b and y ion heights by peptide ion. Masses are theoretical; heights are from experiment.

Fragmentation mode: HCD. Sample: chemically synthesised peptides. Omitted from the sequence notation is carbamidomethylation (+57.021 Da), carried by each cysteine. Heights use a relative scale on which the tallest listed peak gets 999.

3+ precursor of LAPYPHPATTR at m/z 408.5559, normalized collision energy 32
175.119/40 y1+
185.128/130 b2+
273.156/170 y5++
276.167/10 y2+
341.685/240 y6++
377.214/70 y3+
390.212/190 y7++
448.251/110 y4+
471.743/50 y8++
520.270/20 y9++
545.304/999 y5+
682.363/70 y6+
779.416/300 y7+
942.479/20 y8+

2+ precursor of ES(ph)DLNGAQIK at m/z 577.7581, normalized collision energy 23
147.113/490 y1+
260.197/320 y2+
297.048/50 b2+
372.224/50 y7++
388.255/250 y3+
412.075/40 b3+
459.293/130 y4+
516.314/999 y5+
525.159/70 b4+
630.357/939 y6+
639.202/30 b5+
743.441/120 y7+
858.468/100 y8+
1025.466/30 y9+

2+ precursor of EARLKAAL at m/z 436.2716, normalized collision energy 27
132.102/589 y1+
203.139/679 y2+
274.176/90 y3+
335.206/270 b6++
357.188/80 b3+
370.724/999 b7++
371.750/500 y7++
402.271/60 y4+
470.272/60 b4+
598.367/539 b5+
669.404/719 b6+
671.456/40 y6+

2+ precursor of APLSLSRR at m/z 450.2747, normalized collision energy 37
169.097/438 b2+
175.119/584 y1+
266.172/11 y4++
282.181/45 b3+
309.688/79 y5++
331.220/22 y2+
366.230/101 y6++
369.213/45 b4+
414.756/999 y7++
418.252/79 y3+
531.336/67 y4+
618.368/247 y5+
725.430/56 b7+
731.452/135 y6+
828.505/22 y7+

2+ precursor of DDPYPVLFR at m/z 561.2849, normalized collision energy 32
175.119/40 y1+
231.061/50 b2+
316.200/140 y5++
322.187/20 y2+
328.114/100 b3+
397.732/20 y6++
435.271/50 y3+
446.258/50 y7++
534.340/40 y4+
631.393/999 y5+
794.456/110 y6+
891.509/160 y7+

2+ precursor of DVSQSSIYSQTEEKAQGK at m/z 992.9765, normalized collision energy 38
147.113/81 y1+
204.134/441 y2+
215.103/999 b2+
302.135/197 b3+
332.193/221 y3+
403.230/558 y4+
430.193/186 b4+
517.225/244 b5+
531.325/662 y5+
604.257/81 b6+
634.810/23 y11++
660.367/395 y6+
717.341/23 b7+
734.868/23 y13++
778.384/23 y14++
789.410/221 y7+
890.458/476 y8+
1018.516/105 y9+
1105.548/534 y10+
1268.612/616 y11+
1381.696/81 y12+
1468.728/116 y13+
1555.760/81 y14+

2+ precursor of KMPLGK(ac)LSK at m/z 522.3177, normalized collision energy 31
147.113/80 y1+
234.145/40 y2+
260.143/120 b2+
347.229/20 y3+
392.750/410 y7++
458.270/30 y8++
517.334/20 y4+
574.356/140 y5+
687.440/80 y6+
784.493/999 y7+
810.491/20 b7+
897.523/30 b8+
915.533/160 y8+

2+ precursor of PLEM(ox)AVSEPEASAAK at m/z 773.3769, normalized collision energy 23
147.113/60 y1+
211.144/150 b2+
218.150/130 y2+
289.187/30 y3+
340.187/200 b3+
447.256/130 y5+
487.222/190 b4+
558.259/320 b5+
657.328/500 b6+
668.308/170 y13++
673.352/609 y7+
744.360/50 b7+
802.394/210 y8+
873.402/350 b8+
889.426/999 y9+
988.495/340 y10+
1059.532/220 y11+
1099.498/110 b10+
1206.567/140 y12+
1328.604/40 b13+
1335.610/120 y13+

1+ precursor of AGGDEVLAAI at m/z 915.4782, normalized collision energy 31
132.102/20 y1+
186.087/40 b3+
203.139/140 y2+
274.176/70 y3+
301.114/759 b4+
387.260/50 y4+
430.157/689 b5+
486.329/40 y5+
529.225/999 b6+
642.309/599 b7+
713.346/609 b8+
784.384/240 b9+

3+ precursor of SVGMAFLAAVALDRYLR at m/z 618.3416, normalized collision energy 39
175.119/689 y1+
187.108/400 b2+
244.129/480 b3+
288.203/30 y2+
304.187/160 y4++
418.243/20 y6++
451.266/150 y3+
453.761/30 y7++
503.296/80 y8++
538.814/110 y9++
574.333/260 y10++
607.367/270 y4+
630.875/320 y11++
704.409/380 y12++
722.394/30 y5+
739.928/589 y13++
805.448/120 y14++
833.958/999 y15++
835.478/40 y6+
906.516/60 y7+
1005.584/40 y8+
1076.621/50 y9+
1131.623/90 b12+
1147.658/60 y10+
1260.742/30 y11+